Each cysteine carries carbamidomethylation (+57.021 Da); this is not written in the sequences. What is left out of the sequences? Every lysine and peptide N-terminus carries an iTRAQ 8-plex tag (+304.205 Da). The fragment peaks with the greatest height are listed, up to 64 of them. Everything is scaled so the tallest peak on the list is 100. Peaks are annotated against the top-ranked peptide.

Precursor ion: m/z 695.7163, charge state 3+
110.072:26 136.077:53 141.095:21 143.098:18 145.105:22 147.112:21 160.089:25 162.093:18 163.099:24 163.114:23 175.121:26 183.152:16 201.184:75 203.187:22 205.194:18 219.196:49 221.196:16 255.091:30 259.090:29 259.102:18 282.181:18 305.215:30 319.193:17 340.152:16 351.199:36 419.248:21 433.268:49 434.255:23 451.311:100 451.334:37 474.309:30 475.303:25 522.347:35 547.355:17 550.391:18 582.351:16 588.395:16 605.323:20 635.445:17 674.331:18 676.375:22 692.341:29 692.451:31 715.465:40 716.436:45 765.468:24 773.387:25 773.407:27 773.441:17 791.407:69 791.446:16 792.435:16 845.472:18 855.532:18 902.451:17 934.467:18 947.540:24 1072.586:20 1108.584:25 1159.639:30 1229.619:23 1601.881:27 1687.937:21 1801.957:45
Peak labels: {"y1 +K": 451.311, "y2 +A": 522.347, "y3 +L": 635.445, "y4 +G": 692.451, "y5 +Y": 855.532, "b3 +DAN": 605.323, "b4 +S": 692.341, "b5 +V": 791.407, "b8 +PLA": 1072.586, "b9 +S": 1159.639, "b4-H2O": 674.331, "b5-H2O": 773.407, "immonium Y": 136.077}
First choice: DANSVPLASAYGLAK
Chance of being right: 99%
Theoretical neutral mass: 2084.1727 Da | Error: -21.9 ppm

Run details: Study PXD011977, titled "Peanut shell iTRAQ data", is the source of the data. This one is from Arachis hypogaea. The sample: run type: fraction series; material: shell; extract: high-pH reversed-phase peptide fraction; itraq channels: mixed treatment conditions. The sample was digested using trypsin. Note that the instrument was TripleTOF 5600.